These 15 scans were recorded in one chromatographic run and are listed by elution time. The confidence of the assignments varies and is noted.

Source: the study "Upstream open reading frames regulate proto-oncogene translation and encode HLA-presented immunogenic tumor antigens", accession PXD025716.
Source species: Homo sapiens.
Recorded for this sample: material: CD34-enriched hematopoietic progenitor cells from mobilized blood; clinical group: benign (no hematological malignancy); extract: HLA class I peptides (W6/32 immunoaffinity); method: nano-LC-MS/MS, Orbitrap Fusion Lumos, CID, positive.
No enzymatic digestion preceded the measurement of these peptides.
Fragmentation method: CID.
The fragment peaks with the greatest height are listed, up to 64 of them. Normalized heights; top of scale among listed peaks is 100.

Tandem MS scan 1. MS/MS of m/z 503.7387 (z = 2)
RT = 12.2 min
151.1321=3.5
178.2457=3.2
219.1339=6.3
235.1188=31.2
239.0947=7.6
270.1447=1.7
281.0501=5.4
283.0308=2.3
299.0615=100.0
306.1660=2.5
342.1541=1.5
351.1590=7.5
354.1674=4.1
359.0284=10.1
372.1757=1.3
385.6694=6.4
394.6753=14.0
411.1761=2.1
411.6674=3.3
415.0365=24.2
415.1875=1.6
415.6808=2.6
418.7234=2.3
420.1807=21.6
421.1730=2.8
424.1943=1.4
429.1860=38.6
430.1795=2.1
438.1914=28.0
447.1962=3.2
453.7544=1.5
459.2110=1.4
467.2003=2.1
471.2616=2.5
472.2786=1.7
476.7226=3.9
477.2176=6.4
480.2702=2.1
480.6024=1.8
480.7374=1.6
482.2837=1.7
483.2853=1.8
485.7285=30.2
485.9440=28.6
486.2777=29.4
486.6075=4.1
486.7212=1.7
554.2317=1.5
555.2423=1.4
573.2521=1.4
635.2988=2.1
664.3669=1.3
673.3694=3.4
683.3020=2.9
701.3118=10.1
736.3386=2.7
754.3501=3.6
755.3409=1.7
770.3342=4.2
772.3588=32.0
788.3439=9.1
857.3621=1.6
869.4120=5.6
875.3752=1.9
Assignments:
  219.13 y2
  306.17 y3
  635.30 y6
  772.36 y7
  869.41 y8
  235.12 b2
  372.18 b3
  459.21 b4
  573.25 b5
  701.31 b6
  351.16 b6++
  788.34 b7
  394.68 b7++
  875.38 b8
  438.19 b8++
  754.35 y7-H2O
  354.17 b3-H2O
  555.24 b5-H2O
  683.30 b6-H2O
  342.15 b6-H2O++
  770.33 b7-H2O
  385.67 b7-H2O++
  857.36 b8-H2O
  429.19 b8-H2O++
  467.20 HSNQ internal
First choice: HPHSNQSSL
How sure: high
From protein: Forkhead box protein J3 (FOXJ3, Q9UPW0)
Organism: Homo sapiens

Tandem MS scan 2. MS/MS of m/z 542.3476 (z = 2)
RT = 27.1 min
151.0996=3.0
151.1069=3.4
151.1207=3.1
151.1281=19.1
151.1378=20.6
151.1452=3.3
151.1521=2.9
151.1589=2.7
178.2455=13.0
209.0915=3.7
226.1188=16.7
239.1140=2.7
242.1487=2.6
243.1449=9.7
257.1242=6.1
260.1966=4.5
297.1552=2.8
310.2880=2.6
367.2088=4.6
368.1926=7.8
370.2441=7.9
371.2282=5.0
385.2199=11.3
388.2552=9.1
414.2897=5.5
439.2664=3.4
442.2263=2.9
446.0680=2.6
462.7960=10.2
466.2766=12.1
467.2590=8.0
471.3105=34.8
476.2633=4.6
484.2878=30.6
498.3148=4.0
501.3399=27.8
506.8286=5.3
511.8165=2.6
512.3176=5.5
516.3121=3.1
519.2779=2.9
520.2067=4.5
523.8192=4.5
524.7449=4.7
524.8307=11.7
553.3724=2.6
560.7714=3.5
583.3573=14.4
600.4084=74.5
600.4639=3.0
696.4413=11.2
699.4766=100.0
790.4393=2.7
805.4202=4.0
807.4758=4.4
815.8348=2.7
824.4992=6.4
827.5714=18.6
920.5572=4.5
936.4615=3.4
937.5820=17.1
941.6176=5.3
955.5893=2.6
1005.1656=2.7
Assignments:
  260.20 y2
  388.26 y3
  501.34 y4
  600.41 y5
  699.48 y6
  827.57 y7
  414.29 y7++
  941.62 y8
  471.31 y8++
  506.83 y9++
  257.12 b3
  385.22 b4
  484.29 b5
  583.36 b6
  696.44 b7
  824.50 b8
  937.58 b9
  370.24 y3-H2O
  371.23 y3-NH3
  462.80 y8-NH3++
  498.31 y9-NH3++
  239.11 b3-H2O
  367.21 b4-H2O
  368.19 b4-NH3
  466.28 b5-H2O
  467.26 b5-NH3
  807.48 b8-NH3
  920.56 b9-NH3
  242.15 LQ internal
  243.14 NK internal
First choice: AANKVVLQLK
How sure: high
From protein: COMM domain-containing protein 8 (COMMD8, Q9NX08)
Organism: Homo sapiens

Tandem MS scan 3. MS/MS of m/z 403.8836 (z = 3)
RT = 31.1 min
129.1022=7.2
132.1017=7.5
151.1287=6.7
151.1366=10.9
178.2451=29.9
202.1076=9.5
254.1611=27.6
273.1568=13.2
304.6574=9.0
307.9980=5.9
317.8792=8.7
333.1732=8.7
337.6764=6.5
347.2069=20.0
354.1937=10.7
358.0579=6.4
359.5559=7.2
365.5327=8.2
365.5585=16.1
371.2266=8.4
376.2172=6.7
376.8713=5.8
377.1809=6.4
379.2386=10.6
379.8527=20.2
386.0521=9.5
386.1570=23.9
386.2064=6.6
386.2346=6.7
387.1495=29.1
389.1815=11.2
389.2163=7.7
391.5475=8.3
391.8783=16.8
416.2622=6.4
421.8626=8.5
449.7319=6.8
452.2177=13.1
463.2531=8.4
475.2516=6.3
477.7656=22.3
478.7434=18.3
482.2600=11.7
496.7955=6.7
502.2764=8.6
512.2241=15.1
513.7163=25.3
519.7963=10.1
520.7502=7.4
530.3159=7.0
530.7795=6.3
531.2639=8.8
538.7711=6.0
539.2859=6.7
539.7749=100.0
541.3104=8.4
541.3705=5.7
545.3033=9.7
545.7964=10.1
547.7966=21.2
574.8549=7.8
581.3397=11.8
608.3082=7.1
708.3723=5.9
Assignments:
  132.10 y1
  545.30 y4
  273.16 y4++
  708.37 y5
  478.74 y7++
  254.16 b2
  502.28 b4
  333.17 b5++
  475.25 b7++
  539.77 b8++
  531.26 b8-NH3++
First choice: RPTFYRQEL
How sure: high
From protein: Mitogen-activated protein kinase 14 (MAPK14, Q16539)
Organism: Homo sapiens

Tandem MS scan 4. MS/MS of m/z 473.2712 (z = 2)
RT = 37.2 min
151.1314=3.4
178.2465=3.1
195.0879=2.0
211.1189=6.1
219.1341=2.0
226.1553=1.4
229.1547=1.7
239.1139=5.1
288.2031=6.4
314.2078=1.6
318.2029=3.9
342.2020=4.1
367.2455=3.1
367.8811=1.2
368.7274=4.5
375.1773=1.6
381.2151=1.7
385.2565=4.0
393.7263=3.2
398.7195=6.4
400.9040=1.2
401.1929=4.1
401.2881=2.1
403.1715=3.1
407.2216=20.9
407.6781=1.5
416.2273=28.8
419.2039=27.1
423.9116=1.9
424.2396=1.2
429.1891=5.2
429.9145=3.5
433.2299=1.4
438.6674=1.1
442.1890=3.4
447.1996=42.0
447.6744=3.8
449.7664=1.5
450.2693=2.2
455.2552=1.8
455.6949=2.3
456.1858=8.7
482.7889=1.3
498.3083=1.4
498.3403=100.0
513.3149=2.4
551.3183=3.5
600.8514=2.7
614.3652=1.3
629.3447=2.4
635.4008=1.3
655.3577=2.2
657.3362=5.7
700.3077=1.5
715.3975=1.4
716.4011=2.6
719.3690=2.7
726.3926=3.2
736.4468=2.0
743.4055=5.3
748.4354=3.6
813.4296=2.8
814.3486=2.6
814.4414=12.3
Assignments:
  433.23 y4
  513.31 b5
  614.37 b6
  743.41 b7
  814.44 b8
  398.72 b8-H2O++
First choice: SLRGVTEAI
How sure: fairly high
Likely interfering peptide: KPPGFQASL, charge 2, m/z 472.76; its peaks: y2 219.13, b2 226.16, b6 655.36, y7 719.37, b7 726.39, b8 813.43

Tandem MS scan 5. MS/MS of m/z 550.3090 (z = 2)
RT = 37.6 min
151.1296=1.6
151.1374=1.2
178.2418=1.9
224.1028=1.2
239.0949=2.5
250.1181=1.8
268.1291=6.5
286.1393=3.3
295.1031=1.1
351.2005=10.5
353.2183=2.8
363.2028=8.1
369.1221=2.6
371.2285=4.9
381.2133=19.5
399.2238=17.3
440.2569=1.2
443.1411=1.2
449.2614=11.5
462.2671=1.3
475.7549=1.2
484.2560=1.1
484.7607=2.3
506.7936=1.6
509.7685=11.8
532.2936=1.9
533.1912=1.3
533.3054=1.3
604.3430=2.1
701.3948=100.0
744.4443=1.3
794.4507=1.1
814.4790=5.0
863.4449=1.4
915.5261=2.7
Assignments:
  462.27 y4
  533.31 y5
  604.34 y6
  701.39 y7
  351.20 y7++
  814.48 y8
  915.53 y9
  506.79 y10++
  286.14 b3
  399.22 b4
  794.45 b8
  484.76 b10++
  449.26 y9-H2O++
  268.13 b3-H2O
  381.21 b4-H2O
  475.75 b10-H2O++
  371.23 a4
  353.22 LPAA internal
First choice: SPTLPAARSSL
How sure: high
From protein: Zinc finger CCCH-type antiviral protein 1 (ZC3HAV1, Q7Z2W4)
Organism: Homo sapiens

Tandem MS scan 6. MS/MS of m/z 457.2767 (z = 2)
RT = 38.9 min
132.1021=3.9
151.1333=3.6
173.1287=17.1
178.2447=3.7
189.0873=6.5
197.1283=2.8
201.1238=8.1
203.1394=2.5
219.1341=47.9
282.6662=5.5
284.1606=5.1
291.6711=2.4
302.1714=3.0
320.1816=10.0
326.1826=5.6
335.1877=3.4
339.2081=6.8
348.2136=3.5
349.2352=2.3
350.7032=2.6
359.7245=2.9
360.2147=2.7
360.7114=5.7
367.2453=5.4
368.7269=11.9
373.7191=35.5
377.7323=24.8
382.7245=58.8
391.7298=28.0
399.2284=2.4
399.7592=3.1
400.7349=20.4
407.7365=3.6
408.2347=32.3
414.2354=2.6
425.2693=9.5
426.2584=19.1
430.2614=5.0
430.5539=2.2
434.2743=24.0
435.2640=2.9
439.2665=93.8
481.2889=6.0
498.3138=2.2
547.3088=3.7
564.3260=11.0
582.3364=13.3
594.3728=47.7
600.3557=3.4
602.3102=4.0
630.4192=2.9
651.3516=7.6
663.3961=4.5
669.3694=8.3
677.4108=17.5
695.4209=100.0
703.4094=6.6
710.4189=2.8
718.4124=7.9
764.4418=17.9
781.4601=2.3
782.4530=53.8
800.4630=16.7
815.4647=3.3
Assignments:
  132.10 y1
  219.13 y2
  320.18 y3
  547.31 y6
  703.41 y7
  800.46 y8
  400.73 y8++
  367.25 b3
  481.29 b5
  594.37 b6
  695.42 b7
  348.21 b7++
  782.45 b8
  391.73 b8++
  201.12 y2-H2O
  302.17 y3-H2O
  349.24 b3-H2O
  677.41 b7-H2O
  339.21 b7-H2O++
  764.44 b8-H2O
  382.72 b8-H2O++
  189.09 TS internal
  582.34 PRGGLT internal
First choice: LPRGGLTSI
How sure: high
From protein: DENN domain-containing protein 3 (DENND3, A2RUS2)
Organism: Homo sapiens

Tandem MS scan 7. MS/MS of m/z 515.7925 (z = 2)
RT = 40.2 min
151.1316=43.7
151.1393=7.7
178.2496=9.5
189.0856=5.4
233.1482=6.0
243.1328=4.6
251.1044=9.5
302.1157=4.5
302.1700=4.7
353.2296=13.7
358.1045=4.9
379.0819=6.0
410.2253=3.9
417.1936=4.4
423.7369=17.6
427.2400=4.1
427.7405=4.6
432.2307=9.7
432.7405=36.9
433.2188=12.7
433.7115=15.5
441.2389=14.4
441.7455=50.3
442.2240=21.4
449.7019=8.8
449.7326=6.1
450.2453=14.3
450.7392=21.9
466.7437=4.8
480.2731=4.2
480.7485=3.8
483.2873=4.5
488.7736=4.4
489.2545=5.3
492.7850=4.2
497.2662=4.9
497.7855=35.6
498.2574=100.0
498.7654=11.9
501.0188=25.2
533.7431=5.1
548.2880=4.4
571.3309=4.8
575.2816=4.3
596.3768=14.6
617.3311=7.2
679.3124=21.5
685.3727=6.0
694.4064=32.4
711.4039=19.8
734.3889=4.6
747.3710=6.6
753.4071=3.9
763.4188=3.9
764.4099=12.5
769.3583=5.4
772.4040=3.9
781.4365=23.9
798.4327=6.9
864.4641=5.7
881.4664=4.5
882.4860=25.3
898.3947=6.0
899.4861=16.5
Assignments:
  233.15 y2
  548.29 y5
  734.39 y7
  480.27 y9++
  483.29 b5
  596.38 b6
  711.40 b7
  798.43 b8
  899.49 b9
  450.25 b9++
  302.17 y3-H2O
  417.19 y4-H2O
  881.47 b9-H2O
  441.24 b9-H2O++
First choice: APKSVLDSTL
How sure: fairly high
From protein: Midasin (MDN1, Q9NU22)
Organism: Homo sapiens
Likely interfering peptide: GPLFRNSQL, charge 2, m/z 516.28; its peaks: b5 571.33, y5 617.33, b6 685.37, b7 772.40

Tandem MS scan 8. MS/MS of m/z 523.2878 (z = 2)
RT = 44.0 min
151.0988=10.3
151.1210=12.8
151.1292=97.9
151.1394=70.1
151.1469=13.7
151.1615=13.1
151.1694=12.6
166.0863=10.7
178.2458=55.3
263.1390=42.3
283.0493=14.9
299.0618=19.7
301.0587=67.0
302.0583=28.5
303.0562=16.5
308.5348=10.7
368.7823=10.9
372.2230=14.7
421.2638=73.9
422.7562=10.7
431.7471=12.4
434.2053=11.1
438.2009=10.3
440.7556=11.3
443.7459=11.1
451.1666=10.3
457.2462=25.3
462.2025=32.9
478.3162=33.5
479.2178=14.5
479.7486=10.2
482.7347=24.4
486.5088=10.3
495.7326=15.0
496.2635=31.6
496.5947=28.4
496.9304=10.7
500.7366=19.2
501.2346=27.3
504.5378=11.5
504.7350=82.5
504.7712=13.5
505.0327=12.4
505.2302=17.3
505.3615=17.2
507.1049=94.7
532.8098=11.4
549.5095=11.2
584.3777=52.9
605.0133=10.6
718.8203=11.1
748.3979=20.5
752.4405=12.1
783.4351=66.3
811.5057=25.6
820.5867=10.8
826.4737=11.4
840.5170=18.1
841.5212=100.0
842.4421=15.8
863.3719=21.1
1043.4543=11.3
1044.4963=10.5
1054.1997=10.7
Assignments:
  166.09 y1
  263.14 y2
  479.22 y4
  748.40 y6
  783.44 b7
  431.75 b8-H2O++
First choice: SPIIRSEPF
How sure: medium

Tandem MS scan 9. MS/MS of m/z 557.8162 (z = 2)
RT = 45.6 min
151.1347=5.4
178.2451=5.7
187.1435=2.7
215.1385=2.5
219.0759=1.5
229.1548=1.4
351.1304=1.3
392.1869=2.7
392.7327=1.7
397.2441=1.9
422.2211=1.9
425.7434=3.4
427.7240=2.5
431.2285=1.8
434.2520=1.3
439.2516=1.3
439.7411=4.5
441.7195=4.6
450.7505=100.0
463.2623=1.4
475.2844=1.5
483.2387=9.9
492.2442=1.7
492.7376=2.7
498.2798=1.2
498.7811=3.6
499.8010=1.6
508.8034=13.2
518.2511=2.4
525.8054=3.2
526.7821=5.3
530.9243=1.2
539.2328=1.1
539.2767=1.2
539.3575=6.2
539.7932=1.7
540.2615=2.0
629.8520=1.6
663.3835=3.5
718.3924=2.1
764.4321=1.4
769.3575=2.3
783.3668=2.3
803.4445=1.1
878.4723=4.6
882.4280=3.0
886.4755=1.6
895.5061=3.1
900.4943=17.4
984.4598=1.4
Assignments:
  229.15 y2
  397.24 y4
  803.44 y7
  900.49 y8
  450.75 y8++
  215.14 b2
  718.39 b6
  886.48 b8
  498.28 y9-H2O++
  498.78 y9-NH3++
  187.14 a2
First choice: TLPSYRPAPL
How sure: fairly high
From protein: Rab11 family-interacting protein 1 (RAB11FIP1, Q6WKZ4)
Organism: Homo sapiens

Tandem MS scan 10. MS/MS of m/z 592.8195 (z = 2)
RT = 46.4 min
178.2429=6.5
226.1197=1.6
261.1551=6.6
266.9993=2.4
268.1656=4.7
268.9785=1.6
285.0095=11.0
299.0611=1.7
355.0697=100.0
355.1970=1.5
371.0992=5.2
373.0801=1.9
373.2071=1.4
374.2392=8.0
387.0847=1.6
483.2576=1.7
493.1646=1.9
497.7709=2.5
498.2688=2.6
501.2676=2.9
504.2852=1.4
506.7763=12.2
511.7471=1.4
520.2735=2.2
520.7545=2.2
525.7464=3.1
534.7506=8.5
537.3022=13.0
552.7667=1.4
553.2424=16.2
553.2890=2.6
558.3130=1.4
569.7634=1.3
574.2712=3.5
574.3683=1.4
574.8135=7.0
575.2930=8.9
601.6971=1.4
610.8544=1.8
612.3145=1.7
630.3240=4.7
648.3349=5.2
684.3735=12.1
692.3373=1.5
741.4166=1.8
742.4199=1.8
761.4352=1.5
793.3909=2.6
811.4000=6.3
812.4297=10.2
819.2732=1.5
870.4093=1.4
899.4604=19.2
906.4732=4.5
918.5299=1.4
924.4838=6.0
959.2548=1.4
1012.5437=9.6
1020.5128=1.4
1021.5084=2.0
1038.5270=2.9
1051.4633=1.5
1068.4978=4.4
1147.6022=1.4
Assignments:
  261.16 y2
  374.24 y3
  537.30 y4
  684.37 y5
  812.43 y6
  899.46 y7
  1012.54 y8
  506.78 y8++
  373.21 b4
  501.27 b5
  648.33 b6
  811.40 b7
  924.48 b8
  1038.53 b9
  520.27 y4-NH3
  497.77 y8-H2O++
  498.27 y8-NH3++
  268.17 b3-H2O
  355.20 b4-H2O
  483.26 b5-H2O
  630.32 b6-H2O
  793.39 b7-H2O
  906.47 b8-H2O
  1020.51 b9-H2O
  1021.51 b9-NH3
First choice: ATLSQFYINK
How sure: high
From protein: KIF-binding protein (KIFBP, Q96EK5)
Organism: Homo sapiens

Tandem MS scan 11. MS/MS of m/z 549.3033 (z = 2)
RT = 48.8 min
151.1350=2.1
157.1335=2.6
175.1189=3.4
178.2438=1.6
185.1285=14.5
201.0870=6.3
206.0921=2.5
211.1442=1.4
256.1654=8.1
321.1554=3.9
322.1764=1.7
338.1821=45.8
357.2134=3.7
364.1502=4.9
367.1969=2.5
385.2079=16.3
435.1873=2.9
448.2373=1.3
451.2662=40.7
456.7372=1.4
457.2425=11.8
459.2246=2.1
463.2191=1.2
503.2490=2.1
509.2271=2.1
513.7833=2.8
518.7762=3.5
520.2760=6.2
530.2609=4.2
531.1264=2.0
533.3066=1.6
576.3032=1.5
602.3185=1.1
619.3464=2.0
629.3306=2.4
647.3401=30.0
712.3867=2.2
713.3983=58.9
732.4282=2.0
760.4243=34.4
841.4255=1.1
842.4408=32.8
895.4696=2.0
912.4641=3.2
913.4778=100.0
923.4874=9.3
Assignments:
  175.12 y1
  338.18 y2
  451.27 y3
  713.40 y5
  842.44 y6
  913.48 y7
  457.24 y7++
  513.78 y8++
  185.13 b2
  256.17 b3
  385.21 b4
  647.34 b6
  760.42 b7
  923.49 b8
  321.16 y2-NH3
  533.31 y4-NH3
  895.47 y7-H2O
  448.24 y7-H2O++
  367.20 b4-H2O
  530.26 b5-H2O
  629.33 b6-H2O
  157.13 a2
  357.21 a4
  619.35 a6
  732.43 a7
  201.09 AE internal
  364.15 AEY internal
  463.22 AEYV internal
First choice: ALAEYVIYR
How sure: high
From protein: Poly [ADP-ribose] polymerase tankyrase-2 (TNKS2, Q9H2K2)
Organism: Homo sapiens

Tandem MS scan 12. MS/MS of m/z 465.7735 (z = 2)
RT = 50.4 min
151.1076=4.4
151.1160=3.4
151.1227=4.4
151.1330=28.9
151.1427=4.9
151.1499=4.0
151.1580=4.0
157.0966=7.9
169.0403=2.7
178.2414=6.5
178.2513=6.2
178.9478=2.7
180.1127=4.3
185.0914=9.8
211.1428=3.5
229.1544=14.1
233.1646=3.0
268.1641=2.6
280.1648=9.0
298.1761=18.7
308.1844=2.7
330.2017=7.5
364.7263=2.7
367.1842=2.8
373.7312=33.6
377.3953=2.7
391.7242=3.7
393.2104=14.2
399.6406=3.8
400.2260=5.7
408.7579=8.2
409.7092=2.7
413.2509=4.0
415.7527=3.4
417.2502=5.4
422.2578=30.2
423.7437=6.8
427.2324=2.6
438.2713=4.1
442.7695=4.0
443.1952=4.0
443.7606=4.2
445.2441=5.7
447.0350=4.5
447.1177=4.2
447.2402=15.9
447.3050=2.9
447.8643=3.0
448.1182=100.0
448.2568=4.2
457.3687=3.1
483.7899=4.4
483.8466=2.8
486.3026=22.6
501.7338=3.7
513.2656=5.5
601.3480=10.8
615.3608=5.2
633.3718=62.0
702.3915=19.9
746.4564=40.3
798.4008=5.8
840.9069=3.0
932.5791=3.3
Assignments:
  229.15 y2
  330.20 y3
  486.30 y4
  633.37 y5
  746.46 y6
  373.73 y6++
  422.26 y7++
  185.09 b2
  298.18 b3
  445.24 b4
  601.35 b5
  702.39 b6
  400.23 b7++
  211.14 y2-H2O
  615.36 y5-H2O
  308.18 y5-H2O++
  364.73 y6-H2O++
  413.25 y7-H2O++
  280.16 b3-H2O
  427.23 b4-H2O
  157.10 a2
  417.25 a4
First choice: SPLFRTPL
How sure: high
From protein: Tyrosine-protein phosphatase non-receptor type 12 (PTPN12, Q05209)
Organism: Homo sapiens

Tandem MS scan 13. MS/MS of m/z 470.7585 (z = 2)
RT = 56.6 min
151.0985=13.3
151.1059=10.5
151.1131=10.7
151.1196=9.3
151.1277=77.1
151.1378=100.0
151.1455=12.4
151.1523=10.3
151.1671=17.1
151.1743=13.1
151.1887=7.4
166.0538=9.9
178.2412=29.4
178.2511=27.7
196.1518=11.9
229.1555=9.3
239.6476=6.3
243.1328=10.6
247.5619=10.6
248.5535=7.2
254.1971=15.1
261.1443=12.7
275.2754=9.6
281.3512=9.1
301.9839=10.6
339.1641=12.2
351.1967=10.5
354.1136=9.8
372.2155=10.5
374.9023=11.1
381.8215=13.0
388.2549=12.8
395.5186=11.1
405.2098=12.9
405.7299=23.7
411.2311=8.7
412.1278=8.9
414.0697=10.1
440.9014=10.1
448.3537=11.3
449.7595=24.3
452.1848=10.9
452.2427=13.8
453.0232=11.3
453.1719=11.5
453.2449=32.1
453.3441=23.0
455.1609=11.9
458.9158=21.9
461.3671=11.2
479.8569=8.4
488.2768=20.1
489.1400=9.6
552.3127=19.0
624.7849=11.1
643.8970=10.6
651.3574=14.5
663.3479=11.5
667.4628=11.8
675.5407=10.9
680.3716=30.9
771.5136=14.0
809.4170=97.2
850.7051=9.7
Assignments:
  261.14 y2
  453.24 b4
  552.31 b5
  680.37 b7
  809.42 b8
  243.13 y2-H2O
  663.35 b7-NH3
First choice: NPLQVGAEL
How sure: high
From protein: Myc-associated zinc finger protein (MAZ, P56270)
Organism: Homo sapiens

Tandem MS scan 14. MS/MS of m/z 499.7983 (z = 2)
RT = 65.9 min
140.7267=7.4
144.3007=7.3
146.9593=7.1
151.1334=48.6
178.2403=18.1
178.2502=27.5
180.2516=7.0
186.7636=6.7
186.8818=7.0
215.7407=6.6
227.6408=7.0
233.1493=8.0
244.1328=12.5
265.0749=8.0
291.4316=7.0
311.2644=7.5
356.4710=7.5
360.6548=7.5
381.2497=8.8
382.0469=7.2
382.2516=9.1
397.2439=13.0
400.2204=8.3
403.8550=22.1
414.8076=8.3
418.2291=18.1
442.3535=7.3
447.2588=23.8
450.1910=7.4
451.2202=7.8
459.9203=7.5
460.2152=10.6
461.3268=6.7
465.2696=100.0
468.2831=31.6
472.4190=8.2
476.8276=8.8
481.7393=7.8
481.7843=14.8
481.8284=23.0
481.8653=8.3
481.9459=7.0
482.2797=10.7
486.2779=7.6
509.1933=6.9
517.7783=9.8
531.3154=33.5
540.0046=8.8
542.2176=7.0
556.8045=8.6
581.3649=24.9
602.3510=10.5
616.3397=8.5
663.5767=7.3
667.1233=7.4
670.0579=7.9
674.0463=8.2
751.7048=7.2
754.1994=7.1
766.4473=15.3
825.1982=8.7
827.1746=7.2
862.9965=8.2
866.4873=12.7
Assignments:
  233.15 y2
  418.23 y4
  531.32 y5
  602.35 y6
  397.24 b4
  468.28 b5
  581.36 b6
  766.45 b8
  400.22 y4-H2O
First choice: SPLVAIGQTL
How sure: fairly high
From protein: Ribosome biogenesis protein SLX9 homolog (SLX9, Q9NSI2)
Organism: Homo sapiens

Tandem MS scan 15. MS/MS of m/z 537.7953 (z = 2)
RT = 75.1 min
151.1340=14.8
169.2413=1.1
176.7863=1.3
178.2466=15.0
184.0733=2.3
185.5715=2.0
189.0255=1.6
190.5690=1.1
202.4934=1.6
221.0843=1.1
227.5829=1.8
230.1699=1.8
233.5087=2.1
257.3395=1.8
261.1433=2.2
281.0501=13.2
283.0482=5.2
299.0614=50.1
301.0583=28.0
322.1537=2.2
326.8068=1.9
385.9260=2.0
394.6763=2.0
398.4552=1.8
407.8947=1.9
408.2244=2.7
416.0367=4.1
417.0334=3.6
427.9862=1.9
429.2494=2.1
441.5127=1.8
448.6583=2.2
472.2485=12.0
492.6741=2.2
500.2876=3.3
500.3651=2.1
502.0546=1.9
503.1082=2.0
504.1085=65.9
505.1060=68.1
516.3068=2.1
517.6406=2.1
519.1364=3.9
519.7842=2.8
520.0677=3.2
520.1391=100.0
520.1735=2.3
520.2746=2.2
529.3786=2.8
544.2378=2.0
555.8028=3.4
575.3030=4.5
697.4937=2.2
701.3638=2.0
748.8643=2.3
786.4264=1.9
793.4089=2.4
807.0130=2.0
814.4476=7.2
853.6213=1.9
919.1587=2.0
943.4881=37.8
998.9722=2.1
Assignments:
  261.14 y2
  575.30 y5
  793.41 y7
  429.25 b4
  500.29 b5
  701.36 b7
  814.45 b8
  943.49 b9
First choice: APIFASNLEL
How sure: fairly high
From protein: Ubiquitin-like modifier-activating enzyme 7 (UBA7, P41226)
Organism: Homo sapiens